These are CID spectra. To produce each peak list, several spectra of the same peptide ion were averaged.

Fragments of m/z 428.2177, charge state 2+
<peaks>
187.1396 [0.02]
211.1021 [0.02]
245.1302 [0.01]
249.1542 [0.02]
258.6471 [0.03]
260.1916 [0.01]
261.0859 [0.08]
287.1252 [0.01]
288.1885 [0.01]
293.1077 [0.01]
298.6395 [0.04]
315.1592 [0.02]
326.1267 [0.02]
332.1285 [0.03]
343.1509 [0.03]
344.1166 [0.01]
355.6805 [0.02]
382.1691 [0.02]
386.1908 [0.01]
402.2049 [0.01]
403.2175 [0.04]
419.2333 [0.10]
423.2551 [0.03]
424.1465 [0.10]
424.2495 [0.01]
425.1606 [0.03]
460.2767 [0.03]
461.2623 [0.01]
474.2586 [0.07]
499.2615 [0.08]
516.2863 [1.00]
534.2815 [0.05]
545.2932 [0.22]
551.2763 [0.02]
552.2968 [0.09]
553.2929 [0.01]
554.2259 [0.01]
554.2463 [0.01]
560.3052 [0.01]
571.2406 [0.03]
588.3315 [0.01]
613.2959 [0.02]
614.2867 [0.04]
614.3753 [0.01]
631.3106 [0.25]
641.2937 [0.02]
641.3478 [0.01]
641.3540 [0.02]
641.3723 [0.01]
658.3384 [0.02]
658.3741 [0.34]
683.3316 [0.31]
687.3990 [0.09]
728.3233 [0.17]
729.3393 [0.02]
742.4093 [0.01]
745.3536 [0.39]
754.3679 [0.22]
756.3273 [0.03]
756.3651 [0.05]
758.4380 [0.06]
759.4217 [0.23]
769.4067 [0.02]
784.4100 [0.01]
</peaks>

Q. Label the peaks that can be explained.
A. y2 = 260.1916 | y3 = 423.2551 | y4 = 552.2968 | y5 = 683.3316 | y6 = 754.3679 | y4-H2O = 534.2815 | y4 isotope = 553.2929

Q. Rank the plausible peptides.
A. {"TAMEYLK": 0.99}

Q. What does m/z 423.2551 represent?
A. The ion at m/z 423.2551 is y3, corresponding to the last 3 residues (YLK), charge 1+.